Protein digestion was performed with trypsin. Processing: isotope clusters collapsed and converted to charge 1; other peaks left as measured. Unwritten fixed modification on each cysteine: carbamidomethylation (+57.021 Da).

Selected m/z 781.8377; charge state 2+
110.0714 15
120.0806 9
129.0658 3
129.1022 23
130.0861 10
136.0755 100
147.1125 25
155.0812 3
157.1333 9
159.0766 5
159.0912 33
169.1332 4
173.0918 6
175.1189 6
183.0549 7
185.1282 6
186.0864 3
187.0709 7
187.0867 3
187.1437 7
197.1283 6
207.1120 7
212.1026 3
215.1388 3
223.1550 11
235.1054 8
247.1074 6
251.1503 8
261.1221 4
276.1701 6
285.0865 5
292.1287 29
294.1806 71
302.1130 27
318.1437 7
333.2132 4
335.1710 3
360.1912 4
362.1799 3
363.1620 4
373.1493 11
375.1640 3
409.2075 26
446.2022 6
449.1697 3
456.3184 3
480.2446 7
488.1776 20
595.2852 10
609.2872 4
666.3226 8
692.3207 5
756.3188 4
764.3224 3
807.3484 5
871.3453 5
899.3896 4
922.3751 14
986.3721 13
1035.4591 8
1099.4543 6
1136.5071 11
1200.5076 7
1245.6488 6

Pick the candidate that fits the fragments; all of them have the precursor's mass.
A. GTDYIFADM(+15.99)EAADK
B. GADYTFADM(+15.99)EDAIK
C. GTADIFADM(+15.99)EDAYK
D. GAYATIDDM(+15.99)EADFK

Final answer: D, GAYATIDDM(+15.99)EADFK. Tally of matched b and y ions: 2 for A, 2 for B, 2 for C and 15 for D.

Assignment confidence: very strong, 99%
Peak identities: y1 = 147.1125; y2 = 294.1806; y3 = 409.2075; y4 = 480.2446; y5 = 609.2872; y6 = 756.3188; y7 = 871.3453; y8 = 986.3721; y9 = 1099.4543; y10 = 1200.5076; b2 = 129.0658; b3 = 292.1287; b4 = 363.1620; b7 = 692.3207; b8 = 807.3484; y1-H2O = 129.1022; y1-NH3 = 130.0861; y2-H2O = 276.1701; y8-CH4SO = 922.3751; y9-CH4SO = 1035.4591; y10-CH4SO = 1136.5071; b5-H2O = 446.2022; a4 = 335.1710; AT-H2O internal = 155.0812; AD-CO internal = 159.0766; AT internal = 173.0918; AD internal = 187.0709; TI-CO internal = 187.1437; TI-H2O internal = 197.1283; AY-CO internal = 207.1120; TI internal = 215.1388; AY internal = 235.1054; imm F = 120.0806; imm Y = 136.0755